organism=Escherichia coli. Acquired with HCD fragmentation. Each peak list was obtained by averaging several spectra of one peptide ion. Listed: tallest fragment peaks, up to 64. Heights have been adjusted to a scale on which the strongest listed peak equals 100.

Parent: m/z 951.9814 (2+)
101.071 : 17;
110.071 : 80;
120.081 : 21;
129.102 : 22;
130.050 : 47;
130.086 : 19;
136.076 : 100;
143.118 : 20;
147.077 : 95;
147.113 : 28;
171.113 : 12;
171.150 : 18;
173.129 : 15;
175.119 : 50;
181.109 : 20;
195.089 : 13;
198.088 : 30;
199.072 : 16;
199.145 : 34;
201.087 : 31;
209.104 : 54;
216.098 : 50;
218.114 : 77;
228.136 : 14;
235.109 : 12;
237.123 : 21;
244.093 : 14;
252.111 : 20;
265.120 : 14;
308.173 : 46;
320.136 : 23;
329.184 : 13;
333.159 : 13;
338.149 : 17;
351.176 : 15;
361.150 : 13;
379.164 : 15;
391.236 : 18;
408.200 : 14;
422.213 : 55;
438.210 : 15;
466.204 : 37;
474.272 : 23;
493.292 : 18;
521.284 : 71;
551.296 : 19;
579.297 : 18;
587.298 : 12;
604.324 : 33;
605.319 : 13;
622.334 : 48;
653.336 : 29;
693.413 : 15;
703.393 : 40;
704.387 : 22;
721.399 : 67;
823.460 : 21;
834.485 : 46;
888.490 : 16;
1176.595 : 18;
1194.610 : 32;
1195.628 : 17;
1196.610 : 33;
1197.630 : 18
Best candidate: LGHNVTVISESGINTYAQ (very high, 99%)
Elemental formula: C82H131N23O29
Monoisotopic mass: 1901.9483 Da
Share of listed intensity explained: 67%
Backbone bonds with an ion: 10 of 17
Source protein: Tryptophan biosynthesis protein TrpCF (trpC, P00909)
Residues: 206-223
Order not fixed by the main ion series: L1-G2, S9-G12, I13-Y16
Annotation:
* 101.071 = Imm-Q
* 110.071 = Imm-H
* 130.050 = y1-NH3
* 136.076 = Imm-Y
* 143.118 = a2
* 147.077 = y1
* 171.113 = b2
* 195.089 = int GH
* 198.088 = int NT-H2O
* 201.087 = y2-NH3
* 216.098 = int NT
* 218.114 = y2
* 228.136 = int IN
* 235.109 = int YA
* 237.123 = int TY-CO
* 252.111 = int HN
* 265.120 = int TY
* 308.173 = b3
* 329.184 = int INT
* 351.176 = int HNV
* 361.150 = int NTY-H2O
* 379.164 = int NTY
* 408.200 = int GHNV
* 422.213 = b4
* 493.292 = a5
* 521.284 = b5
* 604.324 = b6-H2O
* 605.319 = b6-H2O 13C
* 622.334 = b6
* 693.413 = a7
* 703.393 = b7-H2O
* 704.387 = b7-H2O 13C
* 721.399 = b7
* 834.485 = b8
* 1176.595 = b12-H2O
* 1194.610 = b12
* 1195.628 = b12 13C